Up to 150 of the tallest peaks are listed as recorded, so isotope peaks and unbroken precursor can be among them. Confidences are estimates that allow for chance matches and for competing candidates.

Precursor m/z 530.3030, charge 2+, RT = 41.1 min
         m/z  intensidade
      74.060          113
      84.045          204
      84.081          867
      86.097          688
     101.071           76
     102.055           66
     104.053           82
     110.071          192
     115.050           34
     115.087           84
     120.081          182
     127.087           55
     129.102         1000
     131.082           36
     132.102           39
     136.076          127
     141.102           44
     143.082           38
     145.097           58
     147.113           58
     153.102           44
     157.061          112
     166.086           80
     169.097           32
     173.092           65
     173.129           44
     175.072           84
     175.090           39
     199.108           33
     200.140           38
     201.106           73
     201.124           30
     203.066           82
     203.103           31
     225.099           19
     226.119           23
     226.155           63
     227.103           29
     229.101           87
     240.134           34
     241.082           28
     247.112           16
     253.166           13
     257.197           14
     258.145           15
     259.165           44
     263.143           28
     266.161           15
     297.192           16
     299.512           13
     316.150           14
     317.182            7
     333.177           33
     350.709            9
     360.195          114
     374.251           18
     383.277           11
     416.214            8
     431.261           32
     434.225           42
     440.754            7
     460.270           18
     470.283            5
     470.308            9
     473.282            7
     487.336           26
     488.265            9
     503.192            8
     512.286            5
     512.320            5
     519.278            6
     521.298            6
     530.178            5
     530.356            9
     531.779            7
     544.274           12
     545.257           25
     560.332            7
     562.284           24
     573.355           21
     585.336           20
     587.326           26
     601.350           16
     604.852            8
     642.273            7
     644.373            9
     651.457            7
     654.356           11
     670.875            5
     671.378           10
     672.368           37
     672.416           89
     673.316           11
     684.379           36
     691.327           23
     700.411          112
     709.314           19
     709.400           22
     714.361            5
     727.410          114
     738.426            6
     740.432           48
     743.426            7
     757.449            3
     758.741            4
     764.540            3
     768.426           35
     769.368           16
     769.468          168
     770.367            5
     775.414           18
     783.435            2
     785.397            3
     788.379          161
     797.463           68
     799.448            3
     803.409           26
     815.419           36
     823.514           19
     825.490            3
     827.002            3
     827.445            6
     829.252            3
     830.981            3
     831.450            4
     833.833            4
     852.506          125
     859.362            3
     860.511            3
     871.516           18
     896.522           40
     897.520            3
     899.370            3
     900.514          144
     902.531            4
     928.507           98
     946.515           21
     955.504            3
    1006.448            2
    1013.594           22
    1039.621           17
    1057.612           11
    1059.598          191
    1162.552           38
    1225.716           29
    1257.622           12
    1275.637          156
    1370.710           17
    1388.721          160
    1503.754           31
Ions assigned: 132.102 = y1+ +L | 263.143 = y2+ +M | 360.195 = y3+ +P | 743.426 = y6+ +RNI | 871.516 = y7+ +K | 317.182 = b3+ +STK | 473.282 = b4+ +R | 587.326 = b5+ +N | 700.411 = b6+ +I | 350.709 = b6++ | 797.463 = b7+ +P | 928.507 = b8+ +M | 672.416 = a6+ | 769.468 = a7+ | 900.514 = a8+ | 521.298 = prec-H2O++ | 1059.598 = prec+ | 74.060 = T immonium | 84.081 = K-NH3 immonium | 86.097 = L/I immonium | 104.053 = M immonium
Proposed peptide: STKRNIPML, probability 0.98
Elemental formula: C45H82N14O13S | Mass error: +0.8 ppm | Bonds covered: 7 of 8 | From protein: U6 snRNA-associated Sm-like protein LSm3 (LSM3, P62310) | Position in protein: 77-85 | Observed mass: 1058.591 Da

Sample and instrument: The study's record names Homo sapiens and Human immunodeficiency virus 1. Sample conditions: strain: CD4.221-C*12:02; material: B lymphoblastoid cells; treatment: HIV-1 NL4-3 PolV472A infection; genotype: virus Pol V472A mutant; time: 3 days post infection; extract: HLA class I peptides (W6/32 immunoprecipitation); fraction: even fraction pool. Peptides analyzed as is, no protease digest. Instrument of acquisition: Q Exactive HF.